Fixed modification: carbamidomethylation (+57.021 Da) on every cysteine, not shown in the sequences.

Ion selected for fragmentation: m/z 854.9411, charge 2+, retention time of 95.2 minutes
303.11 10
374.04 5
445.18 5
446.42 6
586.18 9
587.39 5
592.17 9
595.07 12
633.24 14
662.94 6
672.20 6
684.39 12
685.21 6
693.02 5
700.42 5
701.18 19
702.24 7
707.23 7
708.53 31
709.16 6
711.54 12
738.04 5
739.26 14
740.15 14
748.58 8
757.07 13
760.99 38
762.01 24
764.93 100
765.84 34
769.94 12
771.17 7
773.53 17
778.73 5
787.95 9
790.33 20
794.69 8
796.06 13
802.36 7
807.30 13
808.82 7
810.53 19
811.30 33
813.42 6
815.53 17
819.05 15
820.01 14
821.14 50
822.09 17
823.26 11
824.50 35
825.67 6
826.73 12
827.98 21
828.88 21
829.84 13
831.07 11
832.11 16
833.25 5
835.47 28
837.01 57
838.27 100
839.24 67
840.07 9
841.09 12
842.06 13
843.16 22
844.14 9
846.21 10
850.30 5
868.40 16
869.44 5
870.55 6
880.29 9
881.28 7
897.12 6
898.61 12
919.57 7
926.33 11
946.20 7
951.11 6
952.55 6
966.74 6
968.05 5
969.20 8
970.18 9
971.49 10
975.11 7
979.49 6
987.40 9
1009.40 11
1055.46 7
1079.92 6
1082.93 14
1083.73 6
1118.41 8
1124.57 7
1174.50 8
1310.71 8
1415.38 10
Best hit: GMPLEVITEFFAAGAR (confidence 90%)
Chemical formula: C78H121N19O22S
Monoisotopic mass: 1707.8654 Da
Mass error: +1.3 ppm
Cleavages seen: 9 of 15
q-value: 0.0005
Observed mass: 1707.868 Da
Order taken from the database: P3-L4, E5-T8, G14-R16
Annotated peaks:
y3: 303.11
y4: 374.04
y5: 445.18
y6: 592.17
y7: 739.26
y14(2+): 760.99
a8: 813.42
y15(2+): 826.73
parent-H2O(2+): 846.21
y8-H2O: 850.30
y8: 868.40
y8+i: 869.44
y12: 1310.71

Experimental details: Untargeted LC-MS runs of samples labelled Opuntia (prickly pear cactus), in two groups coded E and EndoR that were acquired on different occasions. Proteins were cut into peptides with trypsin. Acquired with CID fragmentation. Low-resolution MS/MS; allow 0.5 m/z on fragment masses.